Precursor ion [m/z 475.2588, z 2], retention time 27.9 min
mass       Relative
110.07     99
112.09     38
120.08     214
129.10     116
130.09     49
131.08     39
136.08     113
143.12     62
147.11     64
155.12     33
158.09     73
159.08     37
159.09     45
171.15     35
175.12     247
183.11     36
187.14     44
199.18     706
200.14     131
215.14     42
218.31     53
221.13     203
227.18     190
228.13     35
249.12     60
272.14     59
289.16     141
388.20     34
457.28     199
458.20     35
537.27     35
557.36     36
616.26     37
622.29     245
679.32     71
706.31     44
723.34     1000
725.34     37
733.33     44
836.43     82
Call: LITFGENR
Confidence in the match: near certain
Mods: none
Precursor mass error: +0.2 ppm
Intensity explained: 75%
Backbone bonds with an ion: 5 of 7
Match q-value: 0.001
Stretches of unproven order: F4-E6
Matched peaks:
- 112.09: imm R-NH3
- 120.08: imm F
- 158.09: y1-NH3
- 175.12: y1
- 187.14: internal-IT-CO
- 199.18: a2
- 215.14: internal-IT
- 221.13: internal-TF-CO
- 227.18: b2
- 249.12: internal-TF
- 272.14: y2-NH3
- 289.16: y2
- 457.28: b4-H2O
- 458.20: y4-NH3
- 622.29: y5
- 706.31: y6-NH3
- 723.34: y6
- 836.43: y7

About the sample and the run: Proteins were subjected to digestion with trypsin. Spectrometer: Q Exactive.